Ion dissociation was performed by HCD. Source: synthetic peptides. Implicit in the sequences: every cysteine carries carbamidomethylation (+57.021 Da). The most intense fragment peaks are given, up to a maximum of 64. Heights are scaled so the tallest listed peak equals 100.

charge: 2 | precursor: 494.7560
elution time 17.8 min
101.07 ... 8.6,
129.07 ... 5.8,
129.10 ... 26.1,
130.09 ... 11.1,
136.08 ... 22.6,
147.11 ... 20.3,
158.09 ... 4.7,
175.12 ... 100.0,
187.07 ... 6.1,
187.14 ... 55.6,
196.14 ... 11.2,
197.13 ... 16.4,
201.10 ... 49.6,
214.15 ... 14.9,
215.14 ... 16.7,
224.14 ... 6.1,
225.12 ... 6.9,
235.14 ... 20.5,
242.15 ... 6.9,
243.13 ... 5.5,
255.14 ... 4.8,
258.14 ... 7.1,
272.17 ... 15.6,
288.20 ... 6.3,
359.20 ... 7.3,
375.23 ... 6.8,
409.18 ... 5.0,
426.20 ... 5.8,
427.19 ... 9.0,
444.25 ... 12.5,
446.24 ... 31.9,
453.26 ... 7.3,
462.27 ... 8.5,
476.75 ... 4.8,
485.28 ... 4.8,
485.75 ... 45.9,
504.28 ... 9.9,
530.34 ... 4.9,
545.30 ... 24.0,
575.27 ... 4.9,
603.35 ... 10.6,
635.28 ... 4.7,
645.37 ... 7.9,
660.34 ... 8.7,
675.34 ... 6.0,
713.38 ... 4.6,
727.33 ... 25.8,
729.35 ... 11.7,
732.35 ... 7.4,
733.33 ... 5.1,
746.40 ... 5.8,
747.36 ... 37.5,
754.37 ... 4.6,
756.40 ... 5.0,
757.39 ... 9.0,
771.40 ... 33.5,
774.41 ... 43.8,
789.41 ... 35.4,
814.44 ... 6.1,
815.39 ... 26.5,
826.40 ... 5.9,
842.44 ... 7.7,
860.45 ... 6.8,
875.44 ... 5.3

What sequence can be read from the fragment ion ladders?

Precursor (2+) at m/z 494.7560: neutral mass 987.497 Da.

The y ions, taken from the C-terminus, build up from water plus a proton (19.018):
y1 175.12: +156.10 = R
y2 272.17: +97.05 = P
y3 359.20: +87.03 = S
y4 446.24: +87.04 = S
y5 545.30: +99.06 = V
y7 747.36: +202.06 = a gap that fits A + M, or D + S (order open)
y8 860.45: +113.09 = L/I
MH+ exceeds the last y ion by 128.05, corresponding to Q

The steps fix QL(202.06 Da)VSSPR, where a mass stands for residues that they leave open. Leu and Ile weigh the same, so both are written L.

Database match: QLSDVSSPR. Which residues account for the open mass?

The gap of 202.06 is SD, calculated 202.059.
The whole peptide comes to 987.499 Da, against 987.497 measured.

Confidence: 99%
Annotated peaks:
- 101.07: a1
- 158.09: y1-NH3
- 175.12: y1
- 214.15: a2
- 224.14: b2-H2O
- 225.12: b2-NH3
- 242.15: b2
- 255.14: y2-NH3
- 272.17: y2
- 359.20: y3
- 426.20: b4-H2O
- 427.19: b4-NH3
- 446.24: y4
- 485.75: precursor-H2O++
- 545.30: y5
- 729.35: y7-H2O
- 747.36: y7
- 842.44: y8-H2O
- 860.45: y8